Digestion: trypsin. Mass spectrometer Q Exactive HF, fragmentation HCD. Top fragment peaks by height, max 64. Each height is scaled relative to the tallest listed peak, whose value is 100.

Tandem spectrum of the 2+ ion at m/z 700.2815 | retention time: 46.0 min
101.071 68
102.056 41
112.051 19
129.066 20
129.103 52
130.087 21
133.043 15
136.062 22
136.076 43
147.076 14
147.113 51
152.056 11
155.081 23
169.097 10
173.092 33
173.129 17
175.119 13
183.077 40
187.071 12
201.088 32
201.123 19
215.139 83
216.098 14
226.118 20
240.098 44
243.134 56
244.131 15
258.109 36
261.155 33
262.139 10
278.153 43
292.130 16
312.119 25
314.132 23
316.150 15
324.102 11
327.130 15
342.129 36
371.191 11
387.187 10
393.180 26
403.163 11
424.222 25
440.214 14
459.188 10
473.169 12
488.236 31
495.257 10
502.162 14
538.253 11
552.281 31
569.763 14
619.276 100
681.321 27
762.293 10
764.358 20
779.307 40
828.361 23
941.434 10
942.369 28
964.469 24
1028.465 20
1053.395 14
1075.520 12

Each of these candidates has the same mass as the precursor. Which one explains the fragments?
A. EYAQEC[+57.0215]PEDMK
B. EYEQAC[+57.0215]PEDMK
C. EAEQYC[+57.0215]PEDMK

Answer: C
Looking at matched b and y ions, we get 5 for A, 5 for B and 7 for C.

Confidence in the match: 99%
Fragment matches: [(147.11, "y1 +K"), (278.15, "y2 +M"), (393.18, "y3 +D"), (619.28, "y5 +PE"), (779.31, "y6 +C[+57.0215]"), (942.37, "y7 +Y"), (201.09, "b2 +EA"), (129.10, "y1-H2O"), (130.09, "y1-NH3"), (1053.40, "y8-NH3"), (183.08, "b2-H2O"), (312.12, "b3-H2O"), (102.06, "a1"), (173.09, "a2"), (342.13, "int(PED)"), (473.17, "int(PEDM)"), (502.16, "int(C[+57.0215]PED)"), (101.07, "Q immonium"), (133.04, "C(cam) immonium"), (136.08, "Y immonium")]